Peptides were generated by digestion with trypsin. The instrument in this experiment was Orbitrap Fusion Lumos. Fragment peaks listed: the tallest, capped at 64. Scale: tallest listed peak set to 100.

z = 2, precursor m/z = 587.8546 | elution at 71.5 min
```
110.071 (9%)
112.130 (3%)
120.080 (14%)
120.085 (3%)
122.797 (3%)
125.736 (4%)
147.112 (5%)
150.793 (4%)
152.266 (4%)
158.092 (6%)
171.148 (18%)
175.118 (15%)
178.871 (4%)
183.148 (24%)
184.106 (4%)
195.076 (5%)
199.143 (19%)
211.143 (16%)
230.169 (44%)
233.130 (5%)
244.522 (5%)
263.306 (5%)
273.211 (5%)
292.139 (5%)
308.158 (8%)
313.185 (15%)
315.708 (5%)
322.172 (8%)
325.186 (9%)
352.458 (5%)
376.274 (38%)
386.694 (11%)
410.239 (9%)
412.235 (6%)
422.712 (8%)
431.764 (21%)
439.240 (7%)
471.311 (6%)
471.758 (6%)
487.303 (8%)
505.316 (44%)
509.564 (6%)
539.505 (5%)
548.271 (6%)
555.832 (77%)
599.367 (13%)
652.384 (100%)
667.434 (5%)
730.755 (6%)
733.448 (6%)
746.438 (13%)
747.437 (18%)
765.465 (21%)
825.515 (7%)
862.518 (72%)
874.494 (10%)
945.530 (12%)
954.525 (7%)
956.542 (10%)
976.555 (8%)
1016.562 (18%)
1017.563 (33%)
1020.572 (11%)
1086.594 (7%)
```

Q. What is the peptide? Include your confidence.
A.
1. VVNPLFEK[+229.1629] - 0.99

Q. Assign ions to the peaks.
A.
ion	m/z
y1+ +K[+229.1629]	376.274
y2+ +E	505.316
y3+ +F	652.384
y4+ +L	765.465
y5+ +P	862.518
y5++	431.764
y6+ +N	976.555
b2+ +VV	199.143
b3+ +N	313.185
b4+ +P	410.239
y2-H2O+	487.303
a2+	171.148
internal-PL-CO	183.148
internal-PL	211.143
internal-NPL	325.186
immonium F	120.080
whole tag	230.169

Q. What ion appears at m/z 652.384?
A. m/z 652.384 represents y3+, namely the last 3 residues (FEK), charge 1+.

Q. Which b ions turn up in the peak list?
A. b2, b3 and b4.

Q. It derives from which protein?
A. 60S ribosomal protein L7a (RPL7A, A0ABI7VU21), residues 49 to 56.